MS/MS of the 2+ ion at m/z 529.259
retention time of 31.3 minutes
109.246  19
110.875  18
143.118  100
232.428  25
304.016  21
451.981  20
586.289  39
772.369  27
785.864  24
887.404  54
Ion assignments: 586.29 y4 | 772.37 y5 | 887.40 y6 | 143.12 a2
Assignment: GIDWTFYR (0.90)
Mods: none
Theoretical neutral mass: 1056.5029 Da
Explained intensity: 64%
Protein match: Isocitrate/isopropylmalate dehydrogenase family protein (CPZ25_000985, A0A4P9C3U4)
Location: 157-164
Taxon: Eubacterium maltosivorans
Order not fixed by the main ion series: G1-I2, T5-R8

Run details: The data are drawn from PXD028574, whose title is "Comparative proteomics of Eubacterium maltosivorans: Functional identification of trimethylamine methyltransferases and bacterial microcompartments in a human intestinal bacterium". This one is from Eubacterium maltosivorans. Conditions of this sample: material: cells; medium: basal medium with 2.5 g/L peptone and 2.5 g/L yeast extract; treatment: betaine; dose: 20 mM; time: late exponential phase. Digested with trypsin. Acquired on Orbitrap Exploris 480 with HCD.